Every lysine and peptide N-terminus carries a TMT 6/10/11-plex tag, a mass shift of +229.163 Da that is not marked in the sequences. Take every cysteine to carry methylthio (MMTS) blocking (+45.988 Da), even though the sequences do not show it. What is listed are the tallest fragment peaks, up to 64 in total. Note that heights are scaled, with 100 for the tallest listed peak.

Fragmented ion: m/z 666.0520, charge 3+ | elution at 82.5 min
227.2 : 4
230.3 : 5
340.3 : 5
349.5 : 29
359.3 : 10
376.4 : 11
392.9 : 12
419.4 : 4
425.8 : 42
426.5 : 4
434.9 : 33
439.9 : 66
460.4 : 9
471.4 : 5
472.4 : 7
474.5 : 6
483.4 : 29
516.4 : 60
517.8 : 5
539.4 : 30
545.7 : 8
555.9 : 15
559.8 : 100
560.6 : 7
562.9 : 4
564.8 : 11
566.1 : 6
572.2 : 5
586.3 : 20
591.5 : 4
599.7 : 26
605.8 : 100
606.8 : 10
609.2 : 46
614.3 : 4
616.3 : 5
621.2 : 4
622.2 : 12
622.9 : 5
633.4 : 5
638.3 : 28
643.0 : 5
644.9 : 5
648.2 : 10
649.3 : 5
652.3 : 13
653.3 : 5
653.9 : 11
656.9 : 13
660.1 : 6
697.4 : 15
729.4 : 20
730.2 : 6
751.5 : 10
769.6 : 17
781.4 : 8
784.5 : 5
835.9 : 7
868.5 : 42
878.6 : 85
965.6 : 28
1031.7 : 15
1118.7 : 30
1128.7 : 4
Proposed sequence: EIPVTVYSPEIKY
Reliability: very strong, 99%
Mods: only the fixed ones
Calculated mass: 1995.1334 Da
Precursor error: +0.4 ppm
Share of listed intensity explained: 60%
Backbone bonds with an ion: 8 of 12
Protein match: Isoform 6 of Periostin (POSTN, Q15063-6)
Position in protein: 663-675
Neutral mass: 1995.134 Da
Cleavage: one end was not made by the enzyme
Identified fragments: 359.3 is b1 | 425.8 is b6-18^2 | 434.9 is b6^2 | 439.9 is y5^2 | 472.4 is b2 | 474.5 is y6-18^2 | 483.4 is y6^2 | 516.4 is b7^2 | 539.4 is y2 | 555.9 is y7-18^2 | 559.8 is b8^2 | 564.8 is y7^2 | 599.7 is b9-18^2 | 614.3 is y8^2 | 729.4 is b11^2 | 751.5 is b5-18 | 769.6 is b5 | 781.4 is y4 | 868.5 is b6 | 878.6 is y5 | 965.6 is y6 | 1031.7 is b7 | 1118.7 is b8 | 1128.7 is y7

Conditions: Sample from Homo sapiens. Cleavage enzyme: trypsin. The peptide ions were fragmented by CID; the mass spectrometer was Orbitrap Fusion Lumos. Fragment tolerance: 0.5 m/z.